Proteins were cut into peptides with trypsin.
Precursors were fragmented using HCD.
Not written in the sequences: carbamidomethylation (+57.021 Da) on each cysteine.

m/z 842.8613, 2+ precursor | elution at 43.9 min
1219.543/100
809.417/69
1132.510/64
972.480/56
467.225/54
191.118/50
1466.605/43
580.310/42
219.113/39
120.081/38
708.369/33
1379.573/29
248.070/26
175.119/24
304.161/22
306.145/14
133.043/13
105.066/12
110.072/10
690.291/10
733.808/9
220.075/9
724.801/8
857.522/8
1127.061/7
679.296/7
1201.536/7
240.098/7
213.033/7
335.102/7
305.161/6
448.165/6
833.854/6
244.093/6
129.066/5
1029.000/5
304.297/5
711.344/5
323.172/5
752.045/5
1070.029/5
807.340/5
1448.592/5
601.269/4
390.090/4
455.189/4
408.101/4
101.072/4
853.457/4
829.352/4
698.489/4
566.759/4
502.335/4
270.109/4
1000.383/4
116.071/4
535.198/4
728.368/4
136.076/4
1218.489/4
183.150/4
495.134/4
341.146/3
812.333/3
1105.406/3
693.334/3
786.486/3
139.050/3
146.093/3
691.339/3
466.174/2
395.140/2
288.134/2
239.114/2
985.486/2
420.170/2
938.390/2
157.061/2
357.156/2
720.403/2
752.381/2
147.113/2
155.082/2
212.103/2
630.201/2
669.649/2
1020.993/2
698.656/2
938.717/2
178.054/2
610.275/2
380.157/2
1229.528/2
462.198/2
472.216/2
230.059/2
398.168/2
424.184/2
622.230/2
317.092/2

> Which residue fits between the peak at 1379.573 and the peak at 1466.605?
The observed gap, 87.032, agrees with the residue mass of serine (S), 87.032.

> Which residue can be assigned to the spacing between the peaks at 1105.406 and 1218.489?
Delta = 113.083; match: leucine or isoleucine (L/I) (residue mass 113.084).

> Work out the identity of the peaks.
ion	m/z
y1 +R	175.119
y2 +E	304.161
y3 +Y	467.225
y4 +L	580.310
y5 +Q	708.369
y6 +T	809.417
y7 +Y	972.480
y8 +C	1132.510
y8 2+	566.759
y9 +S	1219.543
y9 2+	610.275
y10 +C	1379.573
y10 2+	690.291
y11 +S	1466.605
y11 2+	733.808
y12 2+ +F	807.340
b2 +AF	219.113
b3 +S	306.145
b4 +C	466.174
b9	1105.406
b10 +L	1218.489
y5-NH3	691.339
y9-H2O	1201.536
y9-H2O 2+	601.269
y11-H2O	1448.592
y11-H2O 2+	724.801
b3-H2O	288.134
b4-H2O	448.165
b5-H2O	535.198
a2	191.118
precursor-H2O 2+	833.854
int. SC-CO	220.075
int. SC-H2O	230.059
int. SC	248.070
int. SCS-H2O	317.092
int. SCS	335.102
int. CSC-H2O	390.090
int. FSC	395.140
int. CSC	408.101
int. SCSC	495.134
imm. Q	101.072
imm. F	120.081
imm. C(cam)	133.043
imm. Y	136.076

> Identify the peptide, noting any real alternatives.
* AFSCSCYTQLYER [confident, 99%]

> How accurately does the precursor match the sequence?
m/z (calc) = 842.8583; error = +3.5 ppm.

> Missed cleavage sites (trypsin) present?
None present.

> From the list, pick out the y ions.
y1, y2, y3, y4, y5, y6, y7, y8, y9, y10, y11 and y12.